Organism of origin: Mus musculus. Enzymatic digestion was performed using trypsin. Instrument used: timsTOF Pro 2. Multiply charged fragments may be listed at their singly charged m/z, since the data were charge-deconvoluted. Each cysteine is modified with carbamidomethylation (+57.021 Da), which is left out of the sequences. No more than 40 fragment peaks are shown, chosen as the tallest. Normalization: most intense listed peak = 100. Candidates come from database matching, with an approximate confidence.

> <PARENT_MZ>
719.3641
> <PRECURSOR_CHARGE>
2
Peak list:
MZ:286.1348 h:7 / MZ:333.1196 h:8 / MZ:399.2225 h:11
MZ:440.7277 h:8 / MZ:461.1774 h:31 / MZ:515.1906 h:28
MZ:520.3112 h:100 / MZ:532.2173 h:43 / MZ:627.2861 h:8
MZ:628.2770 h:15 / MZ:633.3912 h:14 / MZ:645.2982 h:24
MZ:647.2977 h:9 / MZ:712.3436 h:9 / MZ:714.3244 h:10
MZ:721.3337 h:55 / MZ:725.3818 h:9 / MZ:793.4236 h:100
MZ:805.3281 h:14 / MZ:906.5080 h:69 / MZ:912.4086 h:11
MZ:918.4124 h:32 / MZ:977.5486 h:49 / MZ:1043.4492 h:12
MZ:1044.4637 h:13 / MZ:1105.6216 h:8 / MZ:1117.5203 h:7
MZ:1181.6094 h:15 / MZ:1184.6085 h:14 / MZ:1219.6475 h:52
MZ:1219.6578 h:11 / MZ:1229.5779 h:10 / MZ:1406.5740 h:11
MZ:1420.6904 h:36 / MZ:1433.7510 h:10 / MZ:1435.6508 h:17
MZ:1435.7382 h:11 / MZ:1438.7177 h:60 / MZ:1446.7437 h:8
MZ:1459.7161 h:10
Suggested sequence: SMNQAICIPLYK - firm
Molecular formula: C63H104N16O18S2 | Calculated mass: 1436.7156 Da | Precursor error: -1.4 ppm | Bond coverage: 7 of 11 | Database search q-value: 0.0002 | Source protein: Anaphase-promoting complex subunit 4 (Anapc4, Q91W96) | Taxon: Mus musculus | Precursor neutral mass: 1436.714 Da | Order not shown by the fragments: S1-M2, P9-K12
Ions assigned: 333.1196 b(3); 461.1774 b(4); 515.1906 b(5)-NH3; 520.3112 y(4); 532.2173 b(5); 627.2861 b(6)-H2O; 628.2770 b(6)-NH3; 633.3912 y(5); 645.2982 b(6); 793.4236 y(6); 805.3281 b(7); 906.5080 y(7); 918.4124 b(8); 977.5486 y(8); 1105.6216 y(9); 1219.6475 y(10)